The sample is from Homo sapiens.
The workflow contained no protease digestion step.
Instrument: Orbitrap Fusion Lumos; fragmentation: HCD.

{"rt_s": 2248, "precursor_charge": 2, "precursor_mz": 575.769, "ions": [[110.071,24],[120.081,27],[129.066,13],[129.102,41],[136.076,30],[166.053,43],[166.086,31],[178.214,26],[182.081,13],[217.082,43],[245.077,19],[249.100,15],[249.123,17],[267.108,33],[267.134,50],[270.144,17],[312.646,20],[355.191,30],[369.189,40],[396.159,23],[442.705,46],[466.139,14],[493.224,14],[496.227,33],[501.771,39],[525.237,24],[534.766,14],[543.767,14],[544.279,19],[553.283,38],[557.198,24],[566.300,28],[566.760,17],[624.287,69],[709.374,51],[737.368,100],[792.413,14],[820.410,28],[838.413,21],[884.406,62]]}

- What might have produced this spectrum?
  RHSDQIM[Oxidation]TF (99%)

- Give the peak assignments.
  imm(H) 110.071; imm(F) 120.081; y1 166.086; y2-H2O 249.123; y2 267.134; b5 2+ 312.646; b6 2+ 369.189; y3-H2O 396.159; b7 2+ 442.705; b4 496.227; prec-CH4SO 2+ 543.767; prec-H2O 2+ 566.760; b5 624.287; a6 709.374; b6 737.368; b7-CH4SO 820.410; b7 884.406